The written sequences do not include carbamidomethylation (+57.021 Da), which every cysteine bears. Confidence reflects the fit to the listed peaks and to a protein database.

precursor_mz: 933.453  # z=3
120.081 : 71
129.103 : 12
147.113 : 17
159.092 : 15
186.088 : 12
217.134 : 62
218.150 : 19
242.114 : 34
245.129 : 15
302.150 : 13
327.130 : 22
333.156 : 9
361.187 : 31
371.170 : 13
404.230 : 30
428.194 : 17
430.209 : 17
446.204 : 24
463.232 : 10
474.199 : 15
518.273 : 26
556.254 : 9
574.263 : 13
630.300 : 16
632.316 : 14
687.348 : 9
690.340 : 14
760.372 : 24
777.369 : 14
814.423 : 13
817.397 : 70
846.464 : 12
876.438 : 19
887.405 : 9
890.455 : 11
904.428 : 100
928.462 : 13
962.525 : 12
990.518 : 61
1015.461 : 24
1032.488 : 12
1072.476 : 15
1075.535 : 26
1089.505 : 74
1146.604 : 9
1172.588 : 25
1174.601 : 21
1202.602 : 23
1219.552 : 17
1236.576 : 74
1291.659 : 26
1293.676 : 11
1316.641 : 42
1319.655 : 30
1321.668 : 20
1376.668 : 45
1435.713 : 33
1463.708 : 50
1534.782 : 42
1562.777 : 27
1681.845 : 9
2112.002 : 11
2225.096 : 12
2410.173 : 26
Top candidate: SGPFGQIFRPDNFVFGQSGAGNNWAK (very high, 99%)
Molecular formula: C128H180N36O36; Monoisotopic mass: 2797.3361 Da; Intensity explained: 80%; Residues whose order the peaks leave open: S1-P3, F8-R9, P10-D11, A20-G21
Peak identities: {"immonium F": 120.08, "y1-H2O": 129.10, "y1": 147.11, "immonium W": 159.09, "int. GQ": 186.09, "int. PF-CO": 217.13, "y2": 218.15, "b3": 242.11, "int. PF": 245.13, "int. GPF": 302.15, "int. PDN": 327.13, "int. FGQ": 333.16, "int. NFV": 361.19, "b4-H2O": 371.17, "y3": 404.23, "b5-H2O": 428.19, "int. PFGQ": 430.21, "b5": 446.20, "int. PDNF": 474.20, "y4": 518.27, "b6-H2O": 556.25, "b6": 574.26, "y5": 632.32, "b7": 687.35, "y7": 760.37, "y8": 817.40, "y9-NH3": 887.41, "y9": 904.43, "a9": 962.53, "b9": 990.52, "y10-NH3": 1015.46, "y10": 1032.49, "y11-NH3": 1072.48, "y11": 1089.51, "a11": 1174.60, "b11": 1202.60, "y12-NH3": 1219.55, "y12": 1236.58, "b12": 1316.64, "a13": 1435.71, "b13": 1463.71, "a14": 1534.78, "b14": 1562.78, "y19": 2112.00, "y20": 2225.10, "y22": 2410.17}

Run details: Sample species: Exaiptasia diaphana. The sample was digested using trypsin. Note that fragments of known charge are reported as if singly charged.